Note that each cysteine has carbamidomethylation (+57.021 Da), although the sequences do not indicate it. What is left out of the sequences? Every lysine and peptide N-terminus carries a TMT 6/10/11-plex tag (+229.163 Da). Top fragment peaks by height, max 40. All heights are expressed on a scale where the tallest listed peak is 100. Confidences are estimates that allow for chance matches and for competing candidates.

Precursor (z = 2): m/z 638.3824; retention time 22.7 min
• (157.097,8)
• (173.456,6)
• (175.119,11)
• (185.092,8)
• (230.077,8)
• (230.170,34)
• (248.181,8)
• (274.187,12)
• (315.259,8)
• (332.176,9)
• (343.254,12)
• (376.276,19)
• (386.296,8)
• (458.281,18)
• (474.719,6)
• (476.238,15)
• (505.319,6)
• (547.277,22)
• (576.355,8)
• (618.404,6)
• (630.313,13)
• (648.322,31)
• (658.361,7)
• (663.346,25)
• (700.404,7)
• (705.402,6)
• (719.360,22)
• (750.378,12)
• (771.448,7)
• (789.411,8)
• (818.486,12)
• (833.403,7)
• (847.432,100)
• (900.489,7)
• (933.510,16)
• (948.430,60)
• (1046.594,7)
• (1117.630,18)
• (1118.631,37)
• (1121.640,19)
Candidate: IDLEAEK
Certainty: 99%
PTMs: only the fixed ones; Molecular formula: C51[13C]8H100N10[15N]2O18; Theoretical neutral mass: 1274.7488 Da; Matched intensity: 25%; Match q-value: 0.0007; Protein match: NHL repeat-containing protein 2 (NHLRC2, Q8NBF2); Protein's organism: Homo sapiens; Residues whose order the peaks leave open: none
Marked peaks: 376.276 [y1]; 505.319 [y2]; 576.355 [y3]; 705.402 [y4]; 818.486 [y5]; 933.510 [y6]; 343.254 [b1]; 458.281 [b2]; 700.404 [b4]; 771.448 [b5]; 900.489 [b6]; 315.259 [a1]; 230.170 [whole tag]

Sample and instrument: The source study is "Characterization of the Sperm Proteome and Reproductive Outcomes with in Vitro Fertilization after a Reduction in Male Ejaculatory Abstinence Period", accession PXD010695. Sampled organism(s): Homo sapiens. The sample: material: sperm from semen; clinical group: normal. Protease used: trypsin. Precursors were fragmented using HCD; instrument: Orbitrap Fusion.